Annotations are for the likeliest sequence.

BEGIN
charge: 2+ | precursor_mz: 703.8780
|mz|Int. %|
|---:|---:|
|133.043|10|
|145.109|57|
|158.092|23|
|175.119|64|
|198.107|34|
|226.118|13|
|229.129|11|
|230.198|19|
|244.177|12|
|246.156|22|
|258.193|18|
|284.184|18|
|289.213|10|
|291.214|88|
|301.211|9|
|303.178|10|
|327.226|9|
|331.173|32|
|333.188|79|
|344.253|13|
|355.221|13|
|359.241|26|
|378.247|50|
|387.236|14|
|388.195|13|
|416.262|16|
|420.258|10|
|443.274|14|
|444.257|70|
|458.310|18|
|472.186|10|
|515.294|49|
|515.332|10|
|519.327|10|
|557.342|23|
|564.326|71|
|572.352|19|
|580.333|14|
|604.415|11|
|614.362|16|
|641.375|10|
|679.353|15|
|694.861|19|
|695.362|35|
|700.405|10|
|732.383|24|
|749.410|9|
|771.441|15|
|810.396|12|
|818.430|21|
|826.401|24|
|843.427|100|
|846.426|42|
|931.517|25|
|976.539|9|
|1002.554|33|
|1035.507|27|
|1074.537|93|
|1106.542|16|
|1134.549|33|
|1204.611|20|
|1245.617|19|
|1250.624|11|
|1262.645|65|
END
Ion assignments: 145.109 -> tag ion | 291.214 -> y1 | 301.211 -> b1 | 331.173 -> y4-H2O 2+ | 344.253 -> a2 | 355.221 -> b2-NH3 | 378.247 -> y2 | 472.186 -> int(PQMD) | 564.326 -> y3 | 580.333 -> b4-NH3 | 679.353 -> y4 | 695.362 -> parent-NH3 2+ | 810.396 -> y5 | 826.401 -> b6-NH3 | 843.427 -> b6 | 1035.507 -> y7 | 1106.542 -> y8
Best candidate: [iTRAQ4plex]-RAPQMDWSK[iTRAQ4plex], probability 99%
Mass error: +2.5 ppm
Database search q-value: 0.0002
Protein: Na(+)/H(+) exchange regulatory cofactor NHE-RF1 (Nherf1, P70441)
Species: Mus musculus
Neutral mass: 1405.741 Da

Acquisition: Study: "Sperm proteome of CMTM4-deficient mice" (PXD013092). Sample: Mus musculus. Recorded for this sample: material: sperm; itraq mix: Cmtm4 knockout and wild type. enzyme=trypsin. Spectrometer: Q Exactive.